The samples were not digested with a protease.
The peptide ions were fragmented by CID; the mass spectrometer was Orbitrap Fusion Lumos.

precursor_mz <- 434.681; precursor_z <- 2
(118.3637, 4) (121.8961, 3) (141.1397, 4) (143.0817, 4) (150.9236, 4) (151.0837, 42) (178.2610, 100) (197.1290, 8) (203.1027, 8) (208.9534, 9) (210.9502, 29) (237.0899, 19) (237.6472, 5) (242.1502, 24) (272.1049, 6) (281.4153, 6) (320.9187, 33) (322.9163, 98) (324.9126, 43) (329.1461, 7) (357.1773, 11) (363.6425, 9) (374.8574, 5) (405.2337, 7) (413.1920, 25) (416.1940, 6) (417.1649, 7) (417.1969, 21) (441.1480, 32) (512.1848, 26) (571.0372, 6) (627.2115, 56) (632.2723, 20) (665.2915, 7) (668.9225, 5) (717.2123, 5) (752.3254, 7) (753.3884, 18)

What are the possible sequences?
QLDACTMS (confidence 0.98)

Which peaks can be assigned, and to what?
y6 (627.21); y4 (441.15); y5 (512.18); b2 (242.15); b6 (632.27); y2 (237.09); b3 (357.18)

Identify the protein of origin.
Caspase recruitment domain-containing protein 11 (CARD11, Q9BXL7), residues 787 to 794.

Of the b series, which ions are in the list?
b2, b3 and b6.

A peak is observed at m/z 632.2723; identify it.
m/z 632.2723: b6, the first 6 residues (QLDACT), charge 1+.

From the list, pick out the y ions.
y2, y4, y5 and y6.